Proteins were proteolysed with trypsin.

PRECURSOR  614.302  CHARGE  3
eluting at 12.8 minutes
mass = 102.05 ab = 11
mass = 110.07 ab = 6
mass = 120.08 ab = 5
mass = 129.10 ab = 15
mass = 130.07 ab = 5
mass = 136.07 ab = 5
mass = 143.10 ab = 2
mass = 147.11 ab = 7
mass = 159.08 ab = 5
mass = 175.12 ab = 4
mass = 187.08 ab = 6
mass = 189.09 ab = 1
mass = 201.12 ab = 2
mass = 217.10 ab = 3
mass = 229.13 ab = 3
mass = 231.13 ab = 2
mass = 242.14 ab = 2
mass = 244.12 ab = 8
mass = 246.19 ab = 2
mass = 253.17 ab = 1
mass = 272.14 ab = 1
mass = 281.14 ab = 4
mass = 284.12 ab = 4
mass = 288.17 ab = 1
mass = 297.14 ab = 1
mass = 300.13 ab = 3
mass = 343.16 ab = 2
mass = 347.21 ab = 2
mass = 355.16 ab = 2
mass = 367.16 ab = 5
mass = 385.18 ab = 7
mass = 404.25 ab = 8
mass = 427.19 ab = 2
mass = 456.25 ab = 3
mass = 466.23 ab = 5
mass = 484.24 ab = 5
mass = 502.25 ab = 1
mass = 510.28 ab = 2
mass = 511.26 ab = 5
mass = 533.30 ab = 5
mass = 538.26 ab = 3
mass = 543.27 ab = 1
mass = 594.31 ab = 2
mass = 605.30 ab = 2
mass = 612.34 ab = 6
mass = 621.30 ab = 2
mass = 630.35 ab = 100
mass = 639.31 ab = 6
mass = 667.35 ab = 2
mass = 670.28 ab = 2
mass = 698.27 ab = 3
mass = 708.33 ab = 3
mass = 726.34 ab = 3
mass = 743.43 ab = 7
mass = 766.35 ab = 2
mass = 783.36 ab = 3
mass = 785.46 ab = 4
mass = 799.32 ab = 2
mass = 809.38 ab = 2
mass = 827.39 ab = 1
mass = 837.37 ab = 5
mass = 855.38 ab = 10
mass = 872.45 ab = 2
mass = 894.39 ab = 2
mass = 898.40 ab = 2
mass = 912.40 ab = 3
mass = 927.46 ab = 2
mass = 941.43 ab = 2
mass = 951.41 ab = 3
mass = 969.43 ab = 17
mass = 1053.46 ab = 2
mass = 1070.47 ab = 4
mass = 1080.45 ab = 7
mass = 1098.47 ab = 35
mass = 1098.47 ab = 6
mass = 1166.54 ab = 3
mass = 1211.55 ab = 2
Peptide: ADLTHTSENEIPEGTVK - high
Modified residues: none
Matched intensity: 61%
Neutral mass: 1839.884 Da
Order not fixed by the main ion series: A1-H5, G14-K17
Peak assignments:
102.05: immonium E
110.07: immonium H
189.09: int TS
201.12: int TV
284.12: int PEG
404.25: y4
427.19: int THTS
484.24: int PEGTV
533.30: y5
538.26: b5
612.34: y6-H2O
621.30: b6-H2O
630.35: y6
639.31: b6
708.33: b7-H2O
726.34: b7
743.43: y7
827.39: a8
837.37: b8-H2O
855.38: b8
941.43: a9
951.41: b9-H2O
969.43: b9
1070.47: a10
1080.45: b10-H2O
1098.47: b10
1211.55: b11